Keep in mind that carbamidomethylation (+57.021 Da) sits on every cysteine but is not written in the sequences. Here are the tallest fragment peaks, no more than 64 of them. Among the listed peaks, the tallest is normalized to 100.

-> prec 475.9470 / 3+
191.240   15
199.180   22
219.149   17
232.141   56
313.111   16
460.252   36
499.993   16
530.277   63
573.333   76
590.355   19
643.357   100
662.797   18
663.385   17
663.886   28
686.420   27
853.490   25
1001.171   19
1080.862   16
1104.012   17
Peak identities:
643.357 b(5)
573.333 y(5)
530.277 b(4)
232.141 y(2)
460.252 y(4)
686.420 y(6)
853.490 b(7)
Peptide candidates:
  RLMELPIIIDGR [firm, 99%]
PTMs: none | Error: +1.3 ppm | Bond coverage: 6 of 11 | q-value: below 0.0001 | Source protein: UDP-glucose 6-dehydrogenase (nsd, O66443) | Position in protein: 405-416 | Protein's organism: Aquifex aeolicus | Observed mass: 1424.819 Da | Order not fixed by the main ion series: R1-E4, I9-D10, G11-R12

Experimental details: Species of origin: Aquifex aeolicus. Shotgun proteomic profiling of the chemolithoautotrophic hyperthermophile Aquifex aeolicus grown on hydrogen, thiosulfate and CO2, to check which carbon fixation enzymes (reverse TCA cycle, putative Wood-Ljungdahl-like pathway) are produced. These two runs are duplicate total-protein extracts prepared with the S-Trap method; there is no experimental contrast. Proteins were subjected to digestion with trypsin. Instrument: Q Exactive (fragmentation by HCD).